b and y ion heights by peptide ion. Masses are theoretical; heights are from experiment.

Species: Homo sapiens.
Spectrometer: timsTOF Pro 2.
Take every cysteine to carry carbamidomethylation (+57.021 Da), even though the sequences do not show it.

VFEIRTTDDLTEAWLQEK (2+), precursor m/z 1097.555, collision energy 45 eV
276.155  7 y2
404.214  100 y3
517.298  67 y4
703.377  73 y5
774.414  58 y6
847.467  31 b7
903.457  32 y7
962.494  7 b8
1077.521  40 b9
1190.605  25 b10
1232.616  53 y10
1420.695  59 b12

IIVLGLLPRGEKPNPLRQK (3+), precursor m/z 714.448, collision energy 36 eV
227.175  53 b2
326.244  50 b3
426.756  14 y7^2
431.272  29 y3
439.328  44 b4
490.804  61 y8^2
496.349  68 b5
609.433  27 b6
641.409  19 y5
710.413  53 y12^2
755.452  14 y6
766.955  26 y13^2
823.497  45 y14^2
852.007  58 y15^2
852.505  100 y7
908.549  75 y16^2
958.084  58 y17^2
980.600  47 y8
1014.626  66 y18^2
1161.735  38 b11

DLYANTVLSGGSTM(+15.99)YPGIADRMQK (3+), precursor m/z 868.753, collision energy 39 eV
229.118  58 b2
392.182  45 b3
406.212  46 y3
431.234  37 y7^2
463.219  37 b4
508.271  61 y9^2
562.313  100 y4
589.803  63 y10^2
677.340  70 y5
678.309  44 b6
748.377  30 y6
777.378  51 b7
857.898  33 y16^2
914.440  52 y17^2
963.974  66 y18^2
977.494  39 b9
1014.498  36 y19^2
1015.535  38 y9
1071.520  34 y20^2
1107.038  58 y21^2
1178.569  71 b12
1178.599  29 y10
1188.570  38 y22^2

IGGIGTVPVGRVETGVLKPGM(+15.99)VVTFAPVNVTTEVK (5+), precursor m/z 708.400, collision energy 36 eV
228.134  51 b3
246.181  100 y2
476.271  65 y4
493.779  64 y9^2
499.287  42 b6
577.319  72 y5
598.356  49 b7
676.388  57 y6
697.394  21 b15^2
790.430  39 y7
794.477  66 b9
803.470  28 b17^2
889.499  55 y8
986.552  40 y9
1106.668  15 b12
1167.664  92 b24^2
1204.657  61 y11
1241.198  47 b25^2
1372.754  7 y26^2

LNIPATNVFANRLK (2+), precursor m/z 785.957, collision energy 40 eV
228.134  49 b2
341.218  55 b3
438.271  70 b4
530.341  51 y4
601.378  91 y5
748.446  100 y6
823.467  70 b8
847.515  35 y7
961.558  6 y8
970.536  47 b9
1062.605  66 y9
1133.643  38 y10
1230.695  71 y11
1311.717  40 b12
1424.801  43 b13

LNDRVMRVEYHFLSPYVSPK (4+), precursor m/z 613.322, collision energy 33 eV
389.211  100 y7^2
557.295  81 b9^2
638.827  71 b10^2
690.382  44 y6
707.356  76 b11^2
777.414  91 y7
780.891  39 b12^2
783.404  86 y13^2
837.433  62 b13^2
880.949  63 b14^2
885.472  49 b7
890.498  65 y8
929.475  28 b15^2
1011.007  41 b16^2
1037.567  38 y9

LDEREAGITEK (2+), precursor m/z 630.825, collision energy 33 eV
276.155  84 y2
358.161  79 b3
377.203  100 y3
514.262  25 b4
547.309  36 y5
618.346  59 y6
643.305  71 b5
714.342  65 b6
747.388  100 y7
771.363  34 b7
884.447  74 b8
903.489  62 y8
985.495  34 b9
1032.532  22 y9
1114.537  37 b10
1147.559  48 y10

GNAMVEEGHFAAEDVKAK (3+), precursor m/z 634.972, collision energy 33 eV
243.109  41 b3
346.245  29 y3
374.149  29 b4
445.313  35 y4
560.340  10 y5
572.248  29 b11^2
586.807  56 y11^2
651.328  68 y12^2
689.383  43 y6
715.849  91 y13^2
731.303  54 b7
760.420  24 y7
765.383  56 y14^2
830.904  78 y15^2
831.457  99 y8
866.422  100 y16^2
978.525  68 y9
1172.606  22 y11
1214.526  11 b12
1430.691  4 y13

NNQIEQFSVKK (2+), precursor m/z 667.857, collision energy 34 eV
275.208  89 y2
357.152  77 b3
461.308  47 y4
608.377  100 y5
736.435  76 y6
865.478  97 y7
874.405  39 b7
978.562  60 y8
1106.620  35 y9
1188.601  75 b10

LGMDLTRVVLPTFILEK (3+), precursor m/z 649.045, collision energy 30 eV
389.239  41 y3
394.210  57 b7^2
417.180  30 b4
424.250  100 y7^2
443.744  69 b8^2
480.792  52 y8^2
493.279  49 b9^2
502.324  26 y4
549.821  40 b10^2
649.392  37 y5
708.435  63 y12^2
722.405  39 b13^2
750.440  28 y6
764.977  50 y13^2
787.413  33 b7
822.490  31 y14^2
847.492  48 y7
886.482  32 b8
888.010  39 y15^2
916.521  65 y16^2
960.576  48 y8
985.550  44 b9
1059.645  23 y9
1098.634  42 b10

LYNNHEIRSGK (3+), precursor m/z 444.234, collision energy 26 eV
345.201  70 y6^2
447.267  69 y4
470.752  83 y8^2
527.773  100 y9^2
560.352  33 y5
609.305  80 y10^2
642.299  36 b5
689.394  69 y6
826.453  38 y7
1054.539  17 y9

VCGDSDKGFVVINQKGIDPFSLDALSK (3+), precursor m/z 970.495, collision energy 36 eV
418.266  56 y4
695.882  68 y13^2
760.364  53 b14^2
824.412  53 b15^2
852.922  100 b16^2
873.475  33 y16^2
966.399  55 b9
966.978  40 b18^2
972.544  59 y18^2
977.530  36 y9
1074.589  61 y20^2
1092.557  43 y10
1132.554  71 b21^2
1239.666  6 y23^2
1262.663  53 y12

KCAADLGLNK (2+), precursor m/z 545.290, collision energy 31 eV
261.156  52 y2
289.133  53 b2
360.170  5 b3
374.240  23 y3
431.207  54 b4
431.261  100 y4
544.345  52 y5
546.234  60 b5
659.318  50 b6
659.372  28 y6
716.340  32 b7
730.409  67 y7
801.446  58 y8
829.424  48 b8
943.467  65 b9
961.477  58 y9

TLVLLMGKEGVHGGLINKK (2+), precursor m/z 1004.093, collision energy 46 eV
427.292  100 b4
728.438  50 b7
729.462  49 y7
866.521  36 y8
985.575  43 b9
1336.770  23 y13